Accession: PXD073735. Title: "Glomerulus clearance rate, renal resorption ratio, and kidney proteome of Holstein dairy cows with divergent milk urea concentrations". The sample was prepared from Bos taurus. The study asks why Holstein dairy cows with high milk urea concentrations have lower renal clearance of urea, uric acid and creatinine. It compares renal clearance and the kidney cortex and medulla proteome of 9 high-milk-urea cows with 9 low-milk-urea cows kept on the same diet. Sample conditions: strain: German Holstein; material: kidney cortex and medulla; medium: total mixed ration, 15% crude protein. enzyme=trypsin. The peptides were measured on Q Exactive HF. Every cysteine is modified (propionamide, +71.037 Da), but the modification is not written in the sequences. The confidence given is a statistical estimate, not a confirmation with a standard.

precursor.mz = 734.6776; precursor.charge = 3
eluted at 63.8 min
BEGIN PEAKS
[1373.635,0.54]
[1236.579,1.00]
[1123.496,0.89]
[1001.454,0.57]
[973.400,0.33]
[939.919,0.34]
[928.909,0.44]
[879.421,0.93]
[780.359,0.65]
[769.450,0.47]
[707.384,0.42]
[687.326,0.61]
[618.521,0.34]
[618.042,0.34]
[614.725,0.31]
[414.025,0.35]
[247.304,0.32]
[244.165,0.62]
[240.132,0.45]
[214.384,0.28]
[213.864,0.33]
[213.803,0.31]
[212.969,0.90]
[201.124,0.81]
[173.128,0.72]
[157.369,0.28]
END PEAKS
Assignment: LSGAQADWHIEDGDSIQFGR
Probability: 90%
Not ruled out: -
Molecular formula: C95H140N28O33; Error: -1.3 ppm; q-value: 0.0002; Protein match: Persulfide dioxygenase ETHE1, mitochondrial (ETHE1, Q3T094); Protein positions: 105-124; Taxon: Bos taurus
Interpreted peaks: 173.13 -> a_2, 201.12 -> b_2, 240.13 -> b_3-H2O, 687.33 -> y_12++, 707.38 -> y_6, 780.36 -> y_13++, 879.42 -> y_8, 928.91 -> y_16-NH3++, 1001.45 -> y_18++, 1123.50 -> y_10, 1236.58 -> y_11, 1373.64 -> y_12